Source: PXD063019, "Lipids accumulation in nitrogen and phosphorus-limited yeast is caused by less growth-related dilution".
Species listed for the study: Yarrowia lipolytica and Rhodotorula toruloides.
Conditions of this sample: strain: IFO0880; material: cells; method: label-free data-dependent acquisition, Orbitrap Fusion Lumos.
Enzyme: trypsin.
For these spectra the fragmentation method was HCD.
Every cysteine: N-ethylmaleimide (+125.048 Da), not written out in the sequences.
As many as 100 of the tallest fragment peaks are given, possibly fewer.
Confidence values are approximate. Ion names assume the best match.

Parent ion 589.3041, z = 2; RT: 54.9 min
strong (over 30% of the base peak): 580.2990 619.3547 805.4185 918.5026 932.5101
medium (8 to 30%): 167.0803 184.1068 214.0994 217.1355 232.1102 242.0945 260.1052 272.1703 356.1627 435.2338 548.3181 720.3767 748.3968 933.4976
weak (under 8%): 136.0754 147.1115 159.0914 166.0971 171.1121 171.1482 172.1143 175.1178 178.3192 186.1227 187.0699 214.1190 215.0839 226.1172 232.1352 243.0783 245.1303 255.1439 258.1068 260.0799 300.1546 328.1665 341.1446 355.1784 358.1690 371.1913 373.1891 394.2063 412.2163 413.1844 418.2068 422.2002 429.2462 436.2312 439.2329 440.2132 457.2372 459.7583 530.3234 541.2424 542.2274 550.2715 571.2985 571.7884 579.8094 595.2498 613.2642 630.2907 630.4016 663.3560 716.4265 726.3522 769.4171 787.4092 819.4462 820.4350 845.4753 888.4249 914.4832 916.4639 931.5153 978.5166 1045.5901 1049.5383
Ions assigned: [(175.1178, "y1+ +R"), (272.1703, "y2+ +P"), (435.2338, "y3+ +Y"), (548.3181, "y4+ +L"), (619.3547, "y5+ +A"), (748.3968, "y6+ +E"), (805.4185, "y7+ +G"), (918.5026, "y8+ +L"), (459.7583, "y8++"), (1049.5383, "y9+ +M"), (260.1052, "b2+ +QM"), (373.1891, "b3+ +L"), (630.2907, "b6+ +GEA"), (255.1439, "y2-NH3+"), (418.2068, "y3-NH3+"), (787.4092, "y7-H2O+"), (394.2063, "y7-H2O++"), (242.0945, "b2-H2O+"), (243.0783, "b2-NH3+"), (355.1784, "b3-H2O+"), (356.1627, "b3-NH3+"), (413.1844, "b4-NH3+"), (541.2424, "b5-H2O+"), (542.2274, "b5-NH3+"), (613.2642, "b6-NH3+"), (726.3522, "b7-NH3+"), (888.4249, "b8-H2O+"), (232.1102, "a2+"), (580.2990, "precursor-H2O++"), (171.1121, "LG internal"), (187.0699, "GE internal"), (217.1355, "ML-CO internal"), (245.1303, "ML internal"), (258.1068, "GEA internal"), (300.1546, "LGE internal"), (371.1913, "LGEA internal"), (136.0754, "imm Y")]
Proposed sequence: QMLGEALYPR (very high)
PTMs: none
Calculated mass: 1176.5961 Da
Precursor error: -2.1 ppm
Measured neutral mass: 1176.594 Da
Residues the ladder does not order: none